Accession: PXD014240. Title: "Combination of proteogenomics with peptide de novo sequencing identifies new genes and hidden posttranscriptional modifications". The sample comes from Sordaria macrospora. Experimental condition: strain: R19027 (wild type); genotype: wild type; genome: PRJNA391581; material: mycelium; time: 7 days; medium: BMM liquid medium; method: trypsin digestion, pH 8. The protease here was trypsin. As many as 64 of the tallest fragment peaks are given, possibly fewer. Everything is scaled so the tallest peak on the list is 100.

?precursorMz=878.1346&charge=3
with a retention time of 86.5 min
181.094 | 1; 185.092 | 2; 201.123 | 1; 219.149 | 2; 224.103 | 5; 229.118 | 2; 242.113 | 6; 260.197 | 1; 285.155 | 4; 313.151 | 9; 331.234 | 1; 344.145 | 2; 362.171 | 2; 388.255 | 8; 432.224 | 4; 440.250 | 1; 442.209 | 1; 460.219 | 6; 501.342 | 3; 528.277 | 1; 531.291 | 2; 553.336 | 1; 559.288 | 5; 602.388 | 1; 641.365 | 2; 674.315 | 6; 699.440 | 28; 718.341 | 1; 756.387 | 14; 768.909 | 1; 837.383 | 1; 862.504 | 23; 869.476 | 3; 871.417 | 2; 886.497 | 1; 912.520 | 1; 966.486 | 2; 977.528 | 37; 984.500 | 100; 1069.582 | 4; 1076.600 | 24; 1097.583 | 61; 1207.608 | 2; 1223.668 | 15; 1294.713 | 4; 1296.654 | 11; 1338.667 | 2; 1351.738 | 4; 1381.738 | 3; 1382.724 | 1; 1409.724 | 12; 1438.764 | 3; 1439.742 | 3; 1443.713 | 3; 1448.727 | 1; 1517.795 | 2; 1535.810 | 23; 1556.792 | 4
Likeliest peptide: IREELDLDIPSGAFVDYPTIGALK (prob. 99%)
PTMs: none
Calculated mass: 2631.3796 Da
Cleavages seen: 19 of 23
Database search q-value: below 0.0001
Stretches of unproven order: I1-E4, L23-K24
Explained peaks: b8 (984.500), b9 (1097.583), y9 (977.528), y7 (699.440), y10 (1076.600), y15 (1535.810), y8 (862.504), y11 (1223.668), b6 (756.387), b13 (1409.724), internal PSGA (313.151), y4 (388.255), internal PSG (242.113), internal PSGAF (460.219), internal PSG-H2O (224.103), internal PSGAFV (559.288), y13 (1351.738), b14 (1556.792), a9 (1069.582), y12 (1294.713), b7 (869.476), y14 (1438.764), y5 (501.342), a13 (1381.738), internal PS (185.092), internal FVD (362.171), b5 (641.365), y15-H2O (1517.795), b8-H2O (966.486), internal DLD (344.145), internal LD (229.118), b4 (528.277), y6 (602.388), y2 (260.197), internal PTIGA (440.250), y3 (331.234), internal LD-CO (201.123), internal PTIGAL (553.336)